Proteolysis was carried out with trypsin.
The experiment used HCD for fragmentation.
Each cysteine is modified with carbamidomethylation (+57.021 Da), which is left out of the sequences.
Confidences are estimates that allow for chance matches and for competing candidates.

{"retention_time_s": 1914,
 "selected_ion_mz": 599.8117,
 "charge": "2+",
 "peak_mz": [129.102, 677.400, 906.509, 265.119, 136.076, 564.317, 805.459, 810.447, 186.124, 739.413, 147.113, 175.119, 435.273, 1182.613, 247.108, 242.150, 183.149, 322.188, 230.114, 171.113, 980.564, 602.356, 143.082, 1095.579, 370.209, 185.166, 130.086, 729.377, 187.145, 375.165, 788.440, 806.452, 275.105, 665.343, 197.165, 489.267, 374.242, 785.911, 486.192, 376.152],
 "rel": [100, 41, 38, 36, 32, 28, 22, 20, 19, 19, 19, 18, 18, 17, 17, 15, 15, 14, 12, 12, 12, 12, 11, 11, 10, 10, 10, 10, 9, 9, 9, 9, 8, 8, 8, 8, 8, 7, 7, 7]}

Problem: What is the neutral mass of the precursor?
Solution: 1197.609 Da, i.e. (m/z − 1.00728) × 2.

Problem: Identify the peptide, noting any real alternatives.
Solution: EYTQLEIFR
How sure: 99%
Other possibilities: none

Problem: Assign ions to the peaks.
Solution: 175.119: y1 | 322.188: y2 | 435.273: y3 | 564.317: y4 | 677.400: y5 | 805.459: y6 | 906.509: y7 | 788.440: y6-NH3 | 275.105: b2-H2O | 376.152: b3-H2O | 265.119: a2 | 136.076: imm(Y)

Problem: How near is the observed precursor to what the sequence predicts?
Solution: +4.9 ppm, based on a calculated m/z of 599.8088.